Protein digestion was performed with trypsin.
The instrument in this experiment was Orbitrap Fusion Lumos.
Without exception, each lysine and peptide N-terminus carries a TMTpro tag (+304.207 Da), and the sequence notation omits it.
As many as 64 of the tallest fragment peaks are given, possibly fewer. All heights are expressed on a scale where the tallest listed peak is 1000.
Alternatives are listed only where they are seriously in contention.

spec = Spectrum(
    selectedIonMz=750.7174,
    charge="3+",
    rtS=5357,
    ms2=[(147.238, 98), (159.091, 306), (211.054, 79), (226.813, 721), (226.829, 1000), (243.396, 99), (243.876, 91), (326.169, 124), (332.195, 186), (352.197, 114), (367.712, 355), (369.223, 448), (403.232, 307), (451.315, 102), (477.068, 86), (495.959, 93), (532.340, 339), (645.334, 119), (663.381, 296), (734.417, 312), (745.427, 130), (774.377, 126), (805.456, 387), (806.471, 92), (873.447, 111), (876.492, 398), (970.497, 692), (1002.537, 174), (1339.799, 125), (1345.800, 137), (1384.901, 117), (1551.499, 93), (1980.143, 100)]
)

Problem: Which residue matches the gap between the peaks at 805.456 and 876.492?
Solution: Taking the difference yields 71.036, in agreement with alanine (A), residue mass 71.037.

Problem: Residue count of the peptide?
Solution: A total of 17 residues.

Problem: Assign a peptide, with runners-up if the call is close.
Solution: NIMAAAWSMPVEFEPPR, probability 0.99

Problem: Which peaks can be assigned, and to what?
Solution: 159.091 -> imm. W, 326.169 -> int(PVE), 352.197 -> y3-NH3, 369.223 -> y3, 532.340 -> b2, 645.334 -> y5, 663.381 -> b3, 734.417 -> b4, 774.377 -> y6, 805.456 -> b5, 873.447 -> y7, 876.492 -> b6, 970.497 -> y8